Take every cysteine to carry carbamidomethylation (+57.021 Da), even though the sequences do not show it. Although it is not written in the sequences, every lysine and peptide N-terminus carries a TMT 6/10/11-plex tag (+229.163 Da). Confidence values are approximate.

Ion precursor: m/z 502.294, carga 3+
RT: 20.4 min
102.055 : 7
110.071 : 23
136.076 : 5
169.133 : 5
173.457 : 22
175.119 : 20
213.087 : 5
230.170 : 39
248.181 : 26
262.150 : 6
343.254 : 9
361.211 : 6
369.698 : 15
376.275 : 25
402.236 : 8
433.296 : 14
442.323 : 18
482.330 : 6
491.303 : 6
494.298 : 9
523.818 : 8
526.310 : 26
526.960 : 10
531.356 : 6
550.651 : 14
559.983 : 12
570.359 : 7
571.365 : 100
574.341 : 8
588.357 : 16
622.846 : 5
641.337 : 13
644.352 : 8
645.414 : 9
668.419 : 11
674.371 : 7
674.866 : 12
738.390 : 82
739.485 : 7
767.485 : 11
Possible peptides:
1. LVEPVPDTHLR | confident
Modified residues: only the fixed ones
Formula: C65[13C]4H114N17[15N]O19
Theoretical neutral mass: 1503.8612 Da
Share of listed intensity explained: 59%
Bonds covered: 8 of 10
Protein: Probable E3 ubiquitin-protein ligase MID2 (MID2, Q9UJV3)
Organism: Homo sapiens
Observed mass: 1503.860 Da
Order not shown by the fragments: T8-L10
Matched peaks:
b3: 571.365
y6: 738.390
cleaved tag: 230.170
y4: 526.310
H immonium: 110.071
y1: 175.119
b2: 442.323
y6 2+: 369.698
y5: 641.337
b4: 668.419
b5: 767.485
b1: 343.254
E immonium: 102.055
internal-PD: 213.087

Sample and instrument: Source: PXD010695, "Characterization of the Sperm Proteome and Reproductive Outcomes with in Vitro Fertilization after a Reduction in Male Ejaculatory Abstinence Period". Sample source (organism): Homo sapiens. The study asks why semen from a short ejaculatory abstinence gives better sperm quality and IVF outcomes. Normal men gave a semen sample after 3–7 days of abstinence and a second one after 1–3 hours, and sperm proteomes and protein lysine modifications were compared between the two abstinence periods. Conditions of this sample: material: sperm from semen; clinical group: normal. The protease here was trypsin. MS2 spectra: HCD, acquired on Orbitrap Fusion.